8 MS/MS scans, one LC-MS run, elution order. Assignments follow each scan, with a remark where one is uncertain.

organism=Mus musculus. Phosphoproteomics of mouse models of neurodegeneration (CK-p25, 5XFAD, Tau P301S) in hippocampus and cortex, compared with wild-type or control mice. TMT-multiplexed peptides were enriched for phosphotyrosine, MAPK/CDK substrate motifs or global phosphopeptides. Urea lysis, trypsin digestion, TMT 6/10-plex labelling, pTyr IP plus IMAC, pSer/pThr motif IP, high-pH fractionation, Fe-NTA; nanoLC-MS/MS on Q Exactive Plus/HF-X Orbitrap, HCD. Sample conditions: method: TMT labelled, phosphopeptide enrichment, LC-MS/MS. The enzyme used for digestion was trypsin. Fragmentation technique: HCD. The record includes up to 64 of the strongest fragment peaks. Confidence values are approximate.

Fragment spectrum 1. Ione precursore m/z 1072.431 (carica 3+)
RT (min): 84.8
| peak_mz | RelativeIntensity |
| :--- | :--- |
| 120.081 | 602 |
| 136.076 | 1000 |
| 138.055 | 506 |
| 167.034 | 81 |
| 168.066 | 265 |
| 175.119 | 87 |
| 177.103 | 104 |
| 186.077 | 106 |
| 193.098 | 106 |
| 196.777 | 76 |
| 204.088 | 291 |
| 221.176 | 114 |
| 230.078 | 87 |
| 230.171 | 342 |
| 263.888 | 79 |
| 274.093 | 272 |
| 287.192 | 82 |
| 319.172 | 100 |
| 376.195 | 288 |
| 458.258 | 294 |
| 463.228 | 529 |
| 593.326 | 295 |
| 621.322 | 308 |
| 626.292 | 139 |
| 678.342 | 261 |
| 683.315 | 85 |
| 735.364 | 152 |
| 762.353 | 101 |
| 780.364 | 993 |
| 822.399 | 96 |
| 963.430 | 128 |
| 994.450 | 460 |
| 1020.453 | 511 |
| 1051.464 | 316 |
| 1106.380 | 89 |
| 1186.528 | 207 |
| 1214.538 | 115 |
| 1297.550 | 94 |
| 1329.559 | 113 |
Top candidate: [TMT6plex]-GGGGYGGSGDGYNGFGNDGGYGGGS[Phospho]PGYSGGSR with an M+2 precursor
Posterior probability: 99%
Calculated mass: 3212.2696 Da | Matched intensity: 76% | Protein: Heterogeneous nuclear ribonucleoprotein A1 (Hnrnpa1, Q5EBP8) | Observed mass: 3214.271 Da (M+2 peak)
What each peak is: {"imm(F)": 120.081, "imm(Y)": 136.076, "y(1)": 175.119, "internal ND": 230.078, "intact tag": 230.171, "b(1)": 287.192, "y(3)": 319.172, "y(4)": 376.195, "b(4)": 458.258, "y(5)": 463.228, "a(5)": 593.326, "b(5)": 621.322, "y(6)": 626.292, "b(6)": 678.342, "y(7)": 683.315, "b(7)": 735.364, "y(8)-18": 762.353, "y(8)": 780.364, "b(8)": 822.399, "y(11)-98": 963.430, "b(10)": 994.450, "y(12)-98": 1020.453, "b(11)": 1051.464, "b(12)": 1214.538, "y(15)-98": 1297.550}

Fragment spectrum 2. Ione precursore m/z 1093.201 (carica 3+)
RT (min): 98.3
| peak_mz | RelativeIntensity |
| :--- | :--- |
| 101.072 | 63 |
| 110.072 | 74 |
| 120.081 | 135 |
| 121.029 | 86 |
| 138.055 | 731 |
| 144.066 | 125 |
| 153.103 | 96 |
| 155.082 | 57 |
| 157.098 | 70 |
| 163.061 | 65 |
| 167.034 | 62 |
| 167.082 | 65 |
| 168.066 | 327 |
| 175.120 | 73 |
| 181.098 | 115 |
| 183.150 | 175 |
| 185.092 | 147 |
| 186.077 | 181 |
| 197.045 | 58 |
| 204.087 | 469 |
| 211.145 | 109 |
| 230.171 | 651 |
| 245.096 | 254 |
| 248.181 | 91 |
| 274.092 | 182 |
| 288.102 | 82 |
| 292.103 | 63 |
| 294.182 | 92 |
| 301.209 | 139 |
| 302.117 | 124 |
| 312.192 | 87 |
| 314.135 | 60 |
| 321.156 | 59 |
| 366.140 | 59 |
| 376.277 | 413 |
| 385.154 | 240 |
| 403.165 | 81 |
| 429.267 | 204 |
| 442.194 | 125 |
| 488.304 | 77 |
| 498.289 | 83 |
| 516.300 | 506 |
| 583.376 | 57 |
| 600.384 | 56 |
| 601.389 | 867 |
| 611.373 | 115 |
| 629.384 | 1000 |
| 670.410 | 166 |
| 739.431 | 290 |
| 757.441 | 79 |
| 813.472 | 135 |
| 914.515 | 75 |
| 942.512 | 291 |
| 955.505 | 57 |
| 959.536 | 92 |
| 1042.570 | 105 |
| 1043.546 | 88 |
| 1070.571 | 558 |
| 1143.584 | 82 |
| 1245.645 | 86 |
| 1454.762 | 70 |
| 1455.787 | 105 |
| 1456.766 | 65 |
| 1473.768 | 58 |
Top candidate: [TMT6plex]-AQSLPSEQPM[Oxidation]GTFSPLTTSDTSS[Phospho]PQK[TMT6plex] with an M+1 precursor
Posterior probability: 85%
Alternative assignments: none of these - 15%
Calculated mass: 3275.5675 Da | Matched intensity: 62% | Protein: Serine/threonine-protein kinase PAK 6 (Pak6, Q3ULB5) | Observed mass: 3276.581 Da (M+1 peak)
What each peak is: {"imm(Q)": 101.072, "imm(F)": 120.081, "internal PS-28": 157.098, "internal PS-18": 167.082, "internal LP-28": 183.150, "internal PS": 185.092, "internal LP": 211.145, "intact tag": 230.171, "internal PM[Oxidation]": 245.096, "internal PLT-18": 294.182, "b(1)": 301.209, "internal PM[Oxidation]G": 302.117, "internal PLT": 312.192, "internal PSE": 314.135, "y(1)": 376.277, "internal PM[Oxidation]GT": 403.165, "b(2)": 429.267, "internal PSEQ": 442.194, "a(3)": 488.304, "b(3)-18": 498.289, "b(3)": 516.300, "y(3)-18": 583.376, "y(3)": 601.389, "b(4)-18": 611.373, "b(4)": 629.384, "y(4)-98": 670.410, "y(5)-98": 757.441, "b(6)": 813.472, "a(7)": 914.515, "b(7)": 942.512, "a(8)": 1042.570, "b(8)": 1070.571}

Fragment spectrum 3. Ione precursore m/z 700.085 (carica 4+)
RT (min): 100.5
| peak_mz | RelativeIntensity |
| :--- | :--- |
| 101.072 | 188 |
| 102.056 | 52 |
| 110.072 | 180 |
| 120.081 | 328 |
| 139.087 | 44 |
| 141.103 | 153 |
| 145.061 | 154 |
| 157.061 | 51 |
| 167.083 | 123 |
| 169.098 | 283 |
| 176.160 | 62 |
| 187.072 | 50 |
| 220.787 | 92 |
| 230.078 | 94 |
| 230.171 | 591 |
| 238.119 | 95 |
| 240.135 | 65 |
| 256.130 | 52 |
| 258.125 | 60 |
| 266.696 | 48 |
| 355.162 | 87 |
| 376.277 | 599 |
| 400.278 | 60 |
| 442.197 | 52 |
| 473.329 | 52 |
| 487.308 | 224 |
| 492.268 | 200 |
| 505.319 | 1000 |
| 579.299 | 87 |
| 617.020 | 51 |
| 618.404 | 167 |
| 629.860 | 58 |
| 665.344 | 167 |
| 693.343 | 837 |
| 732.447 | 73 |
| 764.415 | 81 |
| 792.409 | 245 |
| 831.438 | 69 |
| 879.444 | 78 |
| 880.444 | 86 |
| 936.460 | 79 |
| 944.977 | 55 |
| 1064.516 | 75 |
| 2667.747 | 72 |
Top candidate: [TMT6plex]-FDSNVSGQSSFGTS[Phospho]PAADNIEK[TMT6plex] with an M+1 precursor
Posterior probability: 60%
Alternative assignments: [TMT6plex]-FDSNVSGQSS[Phospho]FGTSPAADNIEK[TMT6plex] with an M+1 precursor - 15%; [TMT6plex]-FDSNVSGQS[Phospho]SFGTSPAADNIEK[TMT6plex] with an M+1 precursor - 10%; [TMT6plex]-FDSNVSGQSSFGT[Phospho]SPAADNIEK[TMT6plex] with an M+1 precursor - 10%
Protein: OCIA domain-containing protein 1 (Ociad1, Q9CRD0) | Observed mass: 2796.311 Da (M+1 peak)
What each peak is (best match): {"imm(Q)": 101.072, "imm(E)": 102.056, "imm(F)": 120.081, "internal PA-28": 141.103, "internal SG": 145.061, "internal PA": 169.098, "internal AD": 187.072, "internal DN": 230.078, "intact tag": 230.171, "internal PAA": 240.135, "internal PAAD": 355.162, "y(1)": 376.277, "y(2)-18": 487.308, "b(2)": 492.268, "y(2)": 505.319, "b(3)": 579.299, "y(3)": 618.404, "a(4)": 665.344, "b(4)": 693.343, "y(4)": 732.447, "a(5)": 764.415, "b(5)": 792.409, "b(6)": 879.444, "b(6) isotope": 880.444, "b(7)": 936.460, "b(8)": 1064.516}

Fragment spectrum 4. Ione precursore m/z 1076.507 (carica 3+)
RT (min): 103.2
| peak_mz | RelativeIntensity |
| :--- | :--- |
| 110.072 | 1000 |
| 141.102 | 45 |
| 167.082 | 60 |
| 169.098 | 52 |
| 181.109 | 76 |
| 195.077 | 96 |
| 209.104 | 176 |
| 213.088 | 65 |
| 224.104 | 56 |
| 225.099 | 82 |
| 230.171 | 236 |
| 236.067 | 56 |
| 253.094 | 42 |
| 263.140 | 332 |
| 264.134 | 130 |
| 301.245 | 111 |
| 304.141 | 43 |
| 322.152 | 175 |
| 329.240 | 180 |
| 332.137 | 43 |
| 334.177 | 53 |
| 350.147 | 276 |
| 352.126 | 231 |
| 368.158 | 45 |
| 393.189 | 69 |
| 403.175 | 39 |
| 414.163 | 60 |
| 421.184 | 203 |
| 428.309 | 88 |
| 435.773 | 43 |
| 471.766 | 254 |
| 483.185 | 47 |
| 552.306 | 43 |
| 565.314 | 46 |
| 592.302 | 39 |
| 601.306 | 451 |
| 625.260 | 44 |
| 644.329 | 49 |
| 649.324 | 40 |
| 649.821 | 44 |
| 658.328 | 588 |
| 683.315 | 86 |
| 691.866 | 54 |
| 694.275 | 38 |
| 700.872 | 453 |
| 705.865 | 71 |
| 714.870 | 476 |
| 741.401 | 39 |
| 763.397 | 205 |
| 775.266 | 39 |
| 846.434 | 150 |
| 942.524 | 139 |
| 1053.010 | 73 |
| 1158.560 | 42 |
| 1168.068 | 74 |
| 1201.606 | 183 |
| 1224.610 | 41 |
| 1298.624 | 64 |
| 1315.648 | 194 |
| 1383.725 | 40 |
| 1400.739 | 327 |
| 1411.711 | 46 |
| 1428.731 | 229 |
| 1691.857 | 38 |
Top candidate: [TMT6plex]-VVGGREN[Deamidated]GSDNLPPSPGSGDQT[Phospho]LPDHAPF
Posterior probability: 70%
Alternative assignments: none of these - 30%
Observed mass: 3226.499 Da
What each peak is: {"imm(H)": 110.072, "internal AP-28": 141.102, "internal AP": 169.098, "internal HA-28": 181.109, "internal HA": 209.104, "internal PD": 213.088, "internal DH-28": 225.099, "intact tag": 230.171, "internal DH": 253.094, "y(2)": 263.140, "a(1)": 301.245, "b(1)": 329.240, "y(3)": 334.177, "internal PDH": 350.147, "internal PGSGD": 414.163, "internal PDHA": 421.184, "b(2)": 428.309, "b(7)^2+": 471.766, "b(10)-18^2+": 592.302, "b(10)^2+": 601.306, "b(11)-18^2+": 649.324, "b(11)-18^2+ isotope": 649.821, "b(11)^2+": 658.328, "y(6)": 683.315, "b(12)-18^2+": 705.865, "b(12)^2+": 714.870, "b(13)^2+": 763.397, "b(15)-18^2+": 846.434, "b(7)": 942.524, "b(20)-18^2+": 1053.010, "b(10)": 1201.606, "b(11)-17": 1298.624, "b(11)": 1315.648, "a(12)": 1400.739, "b(12)-17": 1411.711, "b(12)": 1428.731, "b(15)-18": 1691.857}

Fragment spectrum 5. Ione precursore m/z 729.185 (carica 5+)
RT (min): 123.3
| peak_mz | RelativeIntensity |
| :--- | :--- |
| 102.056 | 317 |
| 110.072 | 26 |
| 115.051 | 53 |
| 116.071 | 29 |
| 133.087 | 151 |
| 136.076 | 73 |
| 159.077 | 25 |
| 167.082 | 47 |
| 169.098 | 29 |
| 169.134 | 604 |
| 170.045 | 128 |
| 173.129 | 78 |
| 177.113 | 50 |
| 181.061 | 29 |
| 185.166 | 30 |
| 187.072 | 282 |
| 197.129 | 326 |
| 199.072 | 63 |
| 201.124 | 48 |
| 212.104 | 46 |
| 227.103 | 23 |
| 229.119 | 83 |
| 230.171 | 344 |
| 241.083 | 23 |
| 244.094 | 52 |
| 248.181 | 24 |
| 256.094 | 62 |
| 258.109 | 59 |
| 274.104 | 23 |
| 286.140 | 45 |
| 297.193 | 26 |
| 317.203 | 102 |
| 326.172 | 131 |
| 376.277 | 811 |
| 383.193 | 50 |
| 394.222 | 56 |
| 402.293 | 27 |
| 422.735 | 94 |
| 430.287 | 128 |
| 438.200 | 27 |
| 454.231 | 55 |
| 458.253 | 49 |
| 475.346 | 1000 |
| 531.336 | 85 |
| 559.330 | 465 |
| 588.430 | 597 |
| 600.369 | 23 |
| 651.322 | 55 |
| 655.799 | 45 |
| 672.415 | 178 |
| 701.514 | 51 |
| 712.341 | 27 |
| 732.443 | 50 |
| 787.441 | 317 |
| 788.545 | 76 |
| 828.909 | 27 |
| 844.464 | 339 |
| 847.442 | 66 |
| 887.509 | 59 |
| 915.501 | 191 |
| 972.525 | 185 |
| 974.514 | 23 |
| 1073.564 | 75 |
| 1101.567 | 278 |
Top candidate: [TMT6plex]-SLELN[Deamidated]GAGEPVEGAPRAS[Phospho]PGPGGLSGGESLLVK[TMT6plex]
Posterior probability: 90%
Calculated mass: 3640.8755 Da | Matched intensity: 86% | Protein: Striatin-4 (Strn4, P58404) | Observed mass: 3640.889 Da
What each peak is: {"imm(E)": 102.056, "internal GG": 115.051, "internal GE-28": 159.077, "internal AP": 169.098, "internal PV-28": 169.134, "internal LS-28": 173.129, "internal GE": 187.072, "internal PV": 197.129, "internal LS": 201.124, "internal GPG": 212.104, "internal EP": 227.103, "internal LN[Deamidated]": 229.119, "intact tag": 230.171, "internal N[Deamidated]GA": 244.094, "internal GES-18": 256.094, "internal AGE": 258.109, "internal GES": 274.104, "internal LN[Deamidated]G": 286.140, "b(1)": 317.203, "internal EPV": 326.172, "y(1)": 376.277, "internal GEPV": 383.193, "a(2)": 402.293, "b(2)": 430.287, "internal PVEGA": 454.231, "y(2)": 475.346, "a(3)": 531.336, "b(3)": 559.330, "y(3)": 588.430, "b(4)": 672.415, "y(4)": 701.514, "b(5)": 787.441, "y(5)": 788.545, "b(6)": 844.464, "a(7)": 887.509, "b(7)": 915.501, "b(8)": 972.525, "b(18)-98^2+": 974.514, "a(9)": 1073.564, "b(9)": 1101.567}

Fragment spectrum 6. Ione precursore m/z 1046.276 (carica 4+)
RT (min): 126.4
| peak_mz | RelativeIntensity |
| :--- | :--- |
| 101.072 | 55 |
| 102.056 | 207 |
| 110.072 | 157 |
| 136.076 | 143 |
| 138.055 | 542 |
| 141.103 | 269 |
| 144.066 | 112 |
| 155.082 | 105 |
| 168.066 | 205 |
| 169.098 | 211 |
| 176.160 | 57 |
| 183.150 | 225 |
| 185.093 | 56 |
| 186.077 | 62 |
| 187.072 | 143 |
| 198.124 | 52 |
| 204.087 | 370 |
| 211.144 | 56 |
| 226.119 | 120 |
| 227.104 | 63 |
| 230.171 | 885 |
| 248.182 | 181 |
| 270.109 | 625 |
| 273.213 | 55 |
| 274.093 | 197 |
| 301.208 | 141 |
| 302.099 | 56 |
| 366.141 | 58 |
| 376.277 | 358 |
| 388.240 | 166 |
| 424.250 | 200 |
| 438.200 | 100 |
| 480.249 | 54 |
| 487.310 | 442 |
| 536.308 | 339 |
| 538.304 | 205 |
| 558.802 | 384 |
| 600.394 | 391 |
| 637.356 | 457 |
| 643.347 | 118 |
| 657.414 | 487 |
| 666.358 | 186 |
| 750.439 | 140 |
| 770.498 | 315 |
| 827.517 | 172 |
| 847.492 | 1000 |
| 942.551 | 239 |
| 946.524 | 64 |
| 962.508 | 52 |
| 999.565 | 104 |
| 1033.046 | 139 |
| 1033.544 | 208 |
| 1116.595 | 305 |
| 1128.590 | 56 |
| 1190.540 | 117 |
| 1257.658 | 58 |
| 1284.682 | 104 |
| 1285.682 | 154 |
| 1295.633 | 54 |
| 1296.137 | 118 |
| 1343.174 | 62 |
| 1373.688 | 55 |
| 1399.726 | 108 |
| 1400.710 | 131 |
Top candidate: [TMT6plex]-ASVLGLGDGEEAAPPLRSDPEGGDS[Phospho]PLPAPGDPLTC[Carbamidomethyl]K[TMT6plex] with an M+1 precursor
Posterior probability: 95%
Calculated mass: 4180.0441 Da | Matched intensity: 75% | Protein: Zinc finger protein 687 (Znf687, Q9D2D7) | Observed mass: 4181.075 Da (M+1 peak)
What each peak is: {"imm(E)": 102.056, "internal AP-28": 141.103, "internal PG": 155.082, "internal AP": 169.098, "internal PL-28": 183.150, "internal GE": 187.072, "internal PL": 211.144, "internal APG": 226.119, "internal PE": 227.104, "intact tag": 230.171, "internal PGD": 270.109, "a(1)": 273.213, "b(1)": 301.208, "internal DGE": 302.099, "y(1)": 376.277, "b(2)": 388.240, "y(5)^2+": 424.250, "internal PAPGD": 438.200, "internal PGDPL": 480.249, "b(3)": 487.310, "y(2)": 536.308, "y(8)^2+": 558.802, "b(4)": 600.394, "y(3)": 637.356, "b(5)": 657.414, "internal PPLRSD": 666.358, "y(4)": 750.439, "b(6)": 770.498, "b(7)": 827.517, "y(5)": 847.492, "b(8)": 942.551, "b(9)": 999.565, "b(19)^2+": 1033.046, "b(19)^2+ isotope": 1033.544, "y(8)": 1116.595, "b(11)": 1257.658, "y(10)": 1284.682, "y(10) isotope": 1285.682, "b(13)": 1399.726}

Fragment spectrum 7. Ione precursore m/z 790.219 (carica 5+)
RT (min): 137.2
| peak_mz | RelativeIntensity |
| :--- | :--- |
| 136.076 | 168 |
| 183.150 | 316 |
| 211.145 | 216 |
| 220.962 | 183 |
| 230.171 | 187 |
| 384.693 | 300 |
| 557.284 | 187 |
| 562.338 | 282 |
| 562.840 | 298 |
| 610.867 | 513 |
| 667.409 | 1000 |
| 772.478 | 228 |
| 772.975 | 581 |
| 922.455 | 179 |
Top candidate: [TMT6plex]-LRSEPTPLPLPLPLPAPTPSQGPSPSS[Phospho]PGPGGPGGGGGR with an M+1 precursor
Posterior probability: 25%
Alternative assignments: [TMT6plex]-LRSEPTPLPLPLPLPAPTPSQGPS[Phospho]PSSPGPGGPGGGGGR with an M+1 precursor - 15%; [TMT6plex]-LRSEPTPLPLPLPLPAPT[Phospho]PSQGPSPSSPGPGGPGGGGGR with an M+1 precursor - 10%; none of these - 50%
Observed mass: 3946.059 Da (M+1 peak)
What each peak is (best match): {"internal PL-28": 183.150, "internal PL": 211.145, "intact tag": 230.171, "y(10)^2+": 384.693, "y(7)": 557.284, "b(8)^2+": 562.338, "b(8)^2+ isotope": 562.840, "b(9)^2+": 610.867, "b(10)^2+": 667.409, "b(12)^2+": 772.478, "b(12)^2+ isotope": 772.975, "y(12)": 922.455}

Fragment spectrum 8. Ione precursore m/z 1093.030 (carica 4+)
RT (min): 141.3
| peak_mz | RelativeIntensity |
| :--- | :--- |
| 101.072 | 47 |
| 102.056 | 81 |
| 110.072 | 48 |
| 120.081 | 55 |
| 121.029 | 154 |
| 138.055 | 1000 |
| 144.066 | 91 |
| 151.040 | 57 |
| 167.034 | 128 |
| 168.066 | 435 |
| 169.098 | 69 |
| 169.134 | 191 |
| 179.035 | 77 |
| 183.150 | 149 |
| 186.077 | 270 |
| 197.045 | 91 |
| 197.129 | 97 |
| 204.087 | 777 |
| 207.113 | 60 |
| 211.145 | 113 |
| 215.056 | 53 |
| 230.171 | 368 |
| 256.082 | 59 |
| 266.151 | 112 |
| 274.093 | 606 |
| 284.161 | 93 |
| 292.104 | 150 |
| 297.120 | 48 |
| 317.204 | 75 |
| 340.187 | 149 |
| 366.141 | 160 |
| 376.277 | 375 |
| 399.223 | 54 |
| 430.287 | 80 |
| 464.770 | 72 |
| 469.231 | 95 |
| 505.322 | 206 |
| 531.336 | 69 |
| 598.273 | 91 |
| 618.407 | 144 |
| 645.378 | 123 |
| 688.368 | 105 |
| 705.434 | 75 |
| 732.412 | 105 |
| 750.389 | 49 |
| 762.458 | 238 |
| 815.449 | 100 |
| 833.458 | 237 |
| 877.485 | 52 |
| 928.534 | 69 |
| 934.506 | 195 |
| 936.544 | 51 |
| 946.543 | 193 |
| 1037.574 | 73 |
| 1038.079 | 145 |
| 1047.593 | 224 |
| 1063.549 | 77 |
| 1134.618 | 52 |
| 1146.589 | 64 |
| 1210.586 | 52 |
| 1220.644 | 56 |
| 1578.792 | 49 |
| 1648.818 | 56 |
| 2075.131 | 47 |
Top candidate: [TMT6plex]-SITNSTLTSTGS[Phospho]SEAPVSFDGLPLEEEVM[Oxidation]EGDGSLEK[TMT6plex] with an M+1 precursor
Posterior probability: 30%
Alternative assignments: [TMT6plex]-SITNSTLTSTGSS[Phospho]EAPVSFDGLPLEEEVM[Oxidation]EGDGSLEK[TMT6plex] with an M+1 precursor - 30%; [TMT6plex]-SITNSTLTST[Phospho]GSSEAPVSFDGLPLEEEVM[Oxidation]EGDGSLEK[TMT6plex] with an M+1 precursor - 20%; [TMT6plex]-SITNSTLTSTGSSEAPVS[Phospho]FDGLPLEEEVM[Oxidation]EGDGSLEK[TMT6plex] with an M+1 precursor - 5%
Protein: Protein Aster-B (Gramd1b, Q80TI0) | Observed mass: 4368.091 Da (M+1 peak)
What each peak is (best match): {"imm(E)": 102.056, "imm(F)": 120.081, "intact tag": 230.171, "internal PVS-18": 266.151, "internal PVS": 284.161, "b(1)": 317.204, "internal PLE": 340.187, "y(1)": 376.277, "b(2)": 430.287, "internal PLEE": 469.231, "y(2)": 505.322, "b(3)": 531.336, "internal PLEEE": 598.273, "y(3)": 618.407, "b(4)": 645.378, "y(4)": 705.434, "b(5)": 732.412, "y(5)": 762.458, "b(6)-18": 815.449, "b(6)": 833.458, "y(6)": 877.485, "b(7)-18": 928.534, "y(7)": 934.506, "b(7)": 946.543, "b(8)": 1047.593, "y(8)": 1063.549, "b(9)": 1134.618, "y(9)-64": 1146.589, "y(9)": 1210.586, "b(15)-98": 1648.818}